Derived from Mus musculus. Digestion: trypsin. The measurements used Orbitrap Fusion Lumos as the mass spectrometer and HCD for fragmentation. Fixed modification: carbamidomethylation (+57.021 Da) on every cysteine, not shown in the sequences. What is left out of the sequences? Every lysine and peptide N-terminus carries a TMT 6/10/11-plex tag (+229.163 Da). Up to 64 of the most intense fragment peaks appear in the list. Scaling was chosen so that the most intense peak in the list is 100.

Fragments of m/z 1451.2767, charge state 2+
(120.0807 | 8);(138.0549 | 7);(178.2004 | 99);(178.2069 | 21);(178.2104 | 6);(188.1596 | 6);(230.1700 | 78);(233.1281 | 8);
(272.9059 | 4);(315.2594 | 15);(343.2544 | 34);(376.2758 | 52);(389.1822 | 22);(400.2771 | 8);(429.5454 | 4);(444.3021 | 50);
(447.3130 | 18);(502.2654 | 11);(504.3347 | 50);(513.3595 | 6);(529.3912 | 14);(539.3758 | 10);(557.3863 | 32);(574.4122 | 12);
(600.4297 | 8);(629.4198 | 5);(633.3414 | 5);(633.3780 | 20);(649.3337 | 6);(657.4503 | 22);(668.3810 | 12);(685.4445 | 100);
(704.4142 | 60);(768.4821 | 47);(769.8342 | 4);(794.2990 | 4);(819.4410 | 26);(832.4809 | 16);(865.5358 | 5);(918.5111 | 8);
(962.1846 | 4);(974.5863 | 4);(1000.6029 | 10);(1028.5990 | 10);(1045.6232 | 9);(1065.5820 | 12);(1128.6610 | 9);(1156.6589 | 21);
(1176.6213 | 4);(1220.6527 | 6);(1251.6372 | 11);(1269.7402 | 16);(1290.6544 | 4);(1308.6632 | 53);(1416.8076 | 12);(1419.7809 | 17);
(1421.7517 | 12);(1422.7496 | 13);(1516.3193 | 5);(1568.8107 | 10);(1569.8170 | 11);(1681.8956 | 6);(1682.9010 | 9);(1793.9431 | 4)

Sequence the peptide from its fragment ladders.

The precursor appears at m/z 1451.2767 with charge 2+; its neutral mass is 2900.539 Da.

We read the y series from the C-terminus, starting from water plus a proton (19.018):
y1 376.2758: +357.2580 = K(+229.16)
y2 447.3130: +71.0372 = A
y3 504.3347: +57.0217 = G
y4 633.3780: +129.0433 = E
y5 704.4142: +71.0362 = A
y6 819.4410: +115.0268 = D
y7 918.5111: +99.0701 = V
y8 1065.5820: +147.0709 = F
y10 1251.6372: +186.0552 = possibly A + D, or E + G (order not shown)
y11 1308.6632: +57.0260 = G
y12 1421.7517: +113.0885 = L/I
y13 1568.8107: +147.0590 = F
y14 1681.8956: +113.0849 = L/I
Beyond the last y ion, up to the whole peptide (MH+): 1219.65 = a gap of unknown composition

Take a proton (1.007) as the start and read the b series from the N-terminus:
b1 343.2544: +342.2471 = L/I with the terminal +229.16
b2 444.3021: +101.0477 = T
b3 557.3863: +113.0842 = L/I
b4 685.4445: +128.0582 = Q
b5 832.4809: +147.0364 = M(+15.99)
b 1220.6527: +388.1718 = a gap of unknown composition

Reading, N- to C-terminus: LTLQM[Oxidation]{388.1718}LFLG{186.0552}FVDAEGAK (unresolved stretches are given as masses). L is written for L/I.

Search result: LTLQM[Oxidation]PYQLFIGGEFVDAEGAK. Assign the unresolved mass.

- PYQ: calculated 388.175, observed 388.1718
- GE: calculated 186.064, observed 186.0552
The whole peptide comes to 2900.540 Da, against 2900.539 measured.

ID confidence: confident
Interpreted peaks: F immonium 120.0807 | intact tag 230.1700 | a1 315.2594 | b1 343.2544 | y1 376.2758 | internal LQM[Oxidation] 389.1822 | b2 444.3021 | y2 447.3130 | internal PYQL 502.2654 | y3 504.3347 | a3 529.3912 | b3-H2O 539.3758 | b3 557.3863 | y4 633.3780 | internal PYQLF 649.3337 | a4 657.4503 | b4 685.4445 | y5 704.4142 | b5-CH4SO 768.4821 | y6 819.4410 | b5 832.4809 | b6-CH4SO 865.5358 | y7 918.5111 | b7-CH4SO 1028.5990 | y8 1065.5820 | b8-CH4SO 1156.6589 | b8 1220.6527 | y10 1251.6372 | b9-CH4SO 1269.7402 | y11-H2O 1290.6544 | y11 1308.6632 | b10-CH4SO 1416.8076 | y12 1421.7517 | y12 13C 1422.7496 | y13 1568.8107 | y13 13C 1569.8170 | y14 1681.8956 | y14 13C 1682.9010